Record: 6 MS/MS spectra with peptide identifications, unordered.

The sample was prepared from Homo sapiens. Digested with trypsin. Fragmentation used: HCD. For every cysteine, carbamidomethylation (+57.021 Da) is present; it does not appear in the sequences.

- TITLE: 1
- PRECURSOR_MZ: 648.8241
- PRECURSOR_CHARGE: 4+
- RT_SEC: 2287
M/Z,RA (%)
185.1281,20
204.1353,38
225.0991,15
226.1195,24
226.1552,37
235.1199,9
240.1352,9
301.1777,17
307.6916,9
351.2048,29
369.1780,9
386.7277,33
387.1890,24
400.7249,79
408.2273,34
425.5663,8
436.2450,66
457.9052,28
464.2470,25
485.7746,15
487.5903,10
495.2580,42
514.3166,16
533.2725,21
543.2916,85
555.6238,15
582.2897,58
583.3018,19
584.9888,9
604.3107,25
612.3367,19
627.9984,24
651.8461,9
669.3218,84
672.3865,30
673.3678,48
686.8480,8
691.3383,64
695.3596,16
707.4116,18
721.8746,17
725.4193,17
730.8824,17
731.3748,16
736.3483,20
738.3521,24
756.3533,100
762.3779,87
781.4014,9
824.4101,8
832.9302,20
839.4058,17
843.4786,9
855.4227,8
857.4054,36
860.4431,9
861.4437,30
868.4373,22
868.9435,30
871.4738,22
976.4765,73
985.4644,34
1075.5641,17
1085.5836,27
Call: KEEPKLPQQSHSAFGATSSSSGFGK
Probability correct: 0.99
Not ruled out: none
Labelled peaks: y2 at 204.1353 | int SH at 225.0991 | int PQ at 226.1195 | int PK at 226.1552 | b2-H2O at 240.1352 | y3 at 351.2048 | b3-H2O at 369.1780 | b3 at 387.1890 | y4 at 408.2273 | b13³⁺ at 487.5903 | y5 at 495.2580 | b15³⁺ at 555.6238 | y6 at 582.2897 | b5 at 612.3367 | b11²⁺ at 651.8461 | y7 at 669.3218 | b12-NH3²⁺ at 686.8480 | b12²⁺ at 695.3596 | b6-H2O at 707.4116 | b13-H2O²⁺ at 721.8746 | b6 at 725.4193 | b13²⁺ at 730.8824 | y8-H2O at 738.3521 | y8 at 756.3533 | b15-NH3²⁺ at 824.4101 | b15²⁺ at 832.9302 | y9 at 857.4054 | b16²⁺ at 868.4373 | b16²⁺ 13C at 868.9435 | y11 at 985.4644

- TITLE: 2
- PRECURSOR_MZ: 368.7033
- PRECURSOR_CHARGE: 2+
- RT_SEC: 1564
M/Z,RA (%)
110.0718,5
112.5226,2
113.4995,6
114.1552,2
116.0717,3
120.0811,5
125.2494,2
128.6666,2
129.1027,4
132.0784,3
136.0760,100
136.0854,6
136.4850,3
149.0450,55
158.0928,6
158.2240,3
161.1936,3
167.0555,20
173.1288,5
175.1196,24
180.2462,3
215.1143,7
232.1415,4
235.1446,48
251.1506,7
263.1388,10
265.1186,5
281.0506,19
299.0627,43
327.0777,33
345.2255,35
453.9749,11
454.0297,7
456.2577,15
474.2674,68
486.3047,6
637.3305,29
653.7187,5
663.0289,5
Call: VYEIGR
Probability correct: 0.99
Not ruled out: none
Labelled peaks: Imm-Y at 136.0760 | y1-NH3 at 158.0928 | y1 at 175.1196 | y2-NH3 at 215.1143 | y2 at 232.1415 | a2 at 235.1446 | b2 at 263.1388 | y3 at 345.2255 | y4-H2O at 456.2577 | y4 at 474.2674 | y5 at 637.3305

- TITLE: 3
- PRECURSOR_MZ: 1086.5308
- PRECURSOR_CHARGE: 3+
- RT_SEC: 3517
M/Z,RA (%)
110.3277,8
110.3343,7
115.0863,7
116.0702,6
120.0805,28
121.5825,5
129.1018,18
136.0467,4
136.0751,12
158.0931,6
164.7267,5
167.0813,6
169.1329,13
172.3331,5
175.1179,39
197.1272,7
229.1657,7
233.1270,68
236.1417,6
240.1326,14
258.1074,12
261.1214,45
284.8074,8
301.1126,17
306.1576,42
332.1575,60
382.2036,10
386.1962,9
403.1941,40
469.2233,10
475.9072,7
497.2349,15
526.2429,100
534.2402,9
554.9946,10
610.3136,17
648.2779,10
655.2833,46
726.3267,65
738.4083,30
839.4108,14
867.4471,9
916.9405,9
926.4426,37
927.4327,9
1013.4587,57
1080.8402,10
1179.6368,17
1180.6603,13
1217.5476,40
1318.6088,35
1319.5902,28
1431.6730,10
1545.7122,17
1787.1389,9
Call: LAQEKPVGQDIPYAAMGGLTGFSSLAEGYMR
Probability correct: 0.90
Not ruled out: none
Labelled peaks: Imm-F at 120.0805 | Imm-Y at 136.0751 | y1-NH3 at 158.0931 | int PV-CO at 169.1329 | y1 at 175.1179 | int PV at 197.1272 | int PY-CO at 233.1270 | int QE at 258.1074 | int PY at 261.1214 | int GQD at 301.1126 | y2 at 306.1576 | int PYA at 332.1575 | int PYAA at 403.1941 | y3 at 469.2233 | int PVGQD at 497.2349 | y4 at 526.2429 | int PVGQDI at 610.3136 | y5 at 655.2833 | y6 at 726.3267 | y7 at 839.4108 | y8 at 926.4426 | y9 at 1013.4587 | p-NH3³⁺ at 1080.8402 | b11 at 1179.6368 | y11 at 1217.5476 | y12 at 1318.6088 | y13 at 1431.6730 | y15 at 1545.7122

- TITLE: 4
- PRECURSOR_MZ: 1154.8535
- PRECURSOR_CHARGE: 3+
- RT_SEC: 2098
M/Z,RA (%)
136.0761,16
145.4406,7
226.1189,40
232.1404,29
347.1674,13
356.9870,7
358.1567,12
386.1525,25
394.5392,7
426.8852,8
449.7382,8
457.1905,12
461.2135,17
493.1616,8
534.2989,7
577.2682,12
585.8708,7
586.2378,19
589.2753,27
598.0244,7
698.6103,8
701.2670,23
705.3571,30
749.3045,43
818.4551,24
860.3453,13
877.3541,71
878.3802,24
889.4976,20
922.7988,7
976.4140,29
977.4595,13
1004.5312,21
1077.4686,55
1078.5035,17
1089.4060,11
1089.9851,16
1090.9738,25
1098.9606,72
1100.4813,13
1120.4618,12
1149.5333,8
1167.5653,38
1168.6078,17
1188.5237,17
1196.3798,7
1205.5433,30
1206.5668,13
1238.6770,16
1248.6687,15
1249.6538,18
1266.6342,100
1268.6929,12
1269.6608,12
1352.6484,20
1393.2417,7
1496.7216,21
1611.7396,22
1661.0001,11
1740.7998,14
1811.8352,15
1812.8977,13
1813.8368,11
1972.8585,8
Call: ETAFLKQADYVPQCAEDGSFQTVQCQNDGR
Probability correct: 0.90
Not ruled out: none
Labelled peaks: Imm-Y at 136.0761 | int PQ at 226.1189 | y2 at 232.1404 | y3 at 347.1674 | int PQC at 386.1525 | y4 at 461.2135 | y5 at 589.2753 | y6 at 749.3045 | b7 at 818.4551 | y7-NH3 at 860.3453 | y7 at 877.3541 | y8 at 976.4140 | y9 at 1077.4686 | y19²⁺ at 1098.9606 | b10 at 1167.5653 | y10-NH3 at 1188.5237 | y10 at 1205.5433 | b11 at 1266.6342

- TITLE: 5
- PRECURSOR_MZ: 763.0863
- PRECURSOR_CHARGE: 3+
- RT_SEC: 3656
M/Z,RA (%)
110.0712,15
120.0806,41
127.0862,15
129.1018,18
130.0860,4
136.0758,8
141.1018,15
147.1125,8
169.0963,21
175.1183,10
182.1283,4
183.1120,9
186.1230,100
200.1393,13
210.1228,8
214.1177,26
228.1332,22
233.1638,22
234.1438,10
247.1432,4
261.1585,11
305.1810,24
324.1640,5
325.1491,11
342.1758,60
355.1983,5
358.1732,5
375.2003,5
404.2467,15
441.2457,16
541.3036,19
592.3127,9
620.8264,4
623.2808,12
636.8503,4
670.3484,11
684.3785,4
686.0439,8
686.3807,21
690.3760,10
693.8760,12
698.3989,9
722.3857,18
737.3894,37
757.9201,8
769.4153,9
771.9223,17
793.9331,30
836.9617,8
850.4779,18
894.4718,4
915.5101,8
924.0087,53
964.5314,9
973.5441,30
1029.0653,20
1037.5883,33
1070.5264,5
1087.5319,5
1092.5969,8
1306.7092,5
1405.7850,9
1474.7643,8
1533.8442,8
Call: NVQVFLISGGFRSIVEHVASK
Probability correct: 0.99
Not ruled out: none
Labelled peaks: Imm-H at 110.0712 | Imm-F at 120.0806 | y1-H2O at 129.1018 | y1-NH3 at 130.0860 | y1 at 147.1125 | a2 at 186.1230 | int VQ-CO at 200.1393 | b2 at 214.1177 | int VQ at 228.1332 | int FL-CO at 233.1638 | y2 at 234.1438 | int VF at 247.1432 | int FL at 261.1585 | y3 at 305.1810 | b3-H2O at 324.1640 | b3-NH3 at 325.1491 | b3 at 342.1758 | int QVF at 375.2003 | y4 at 404.2467 | b4 at 441.2457 | y5 at 541.3036 | y11²⁺ at 636.8503 | y6 at 670.3484 | y13²⁺ at 693.8760 | y14²⁺ at 737.3894 | y7 at 769.4153 | y15²⁺ at 793.9331 | y16²⁺ at 850.4779 | y17²⁺ at 924.0087 | y18-H2O²⁺ at 964.5314 | y18²⁺ at 973.5441 | y19-NH3²⁺ at 1029.0653

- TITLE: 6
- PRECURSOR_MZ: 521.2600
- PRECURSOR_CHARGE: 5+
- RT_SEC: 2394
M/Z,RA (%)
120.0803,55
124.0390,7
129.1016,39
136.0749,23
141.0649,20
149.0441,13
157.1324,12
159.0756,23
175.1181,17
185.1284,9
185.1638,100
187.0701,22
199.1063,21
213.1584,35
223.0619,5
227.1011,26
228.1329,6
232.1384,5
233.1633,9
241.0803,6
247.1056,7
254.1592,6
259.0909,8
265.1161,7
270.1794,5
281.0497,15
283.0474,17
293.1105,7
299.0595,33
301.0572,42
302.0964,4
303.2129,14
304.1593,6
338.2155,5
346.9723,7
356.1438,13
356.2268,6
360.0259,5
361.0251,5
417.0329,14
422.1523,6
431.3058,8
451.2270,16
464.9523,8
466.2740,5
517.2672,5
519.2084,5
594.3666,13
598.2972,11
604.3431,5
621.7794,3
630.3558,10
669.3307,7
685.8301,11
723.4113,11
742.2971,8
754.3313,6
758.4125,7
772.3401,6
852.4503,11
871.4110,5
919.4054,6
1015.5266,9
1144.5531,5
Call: IVGEDDGGKLFTPEEYEEYKRK
Probability correct: 0.90
Not ruled out: none
Labelled peaks: Imm-F at 120.0803 | y1-H2O at 129.1016 | Imm-Y at 136.0749 | a2 at 185.1638 | b2 at 213.1584 | b3 at 270.1794 | int GED at 302.0964 | y2 at 303.2129 | int PEE at 356.1438 | int GGKL at 356.2268 | int EEY at 422.1523 | y3 at 431.3058 | int PEEY at 519.2084 | y4 at 594.3666 | y10²⁺ at 685.8301 | y5 at 723.4113 | y6 at 852.4503 | b9 at 871.4110 | y7 at 1015.5266 | y8 at 1144.5531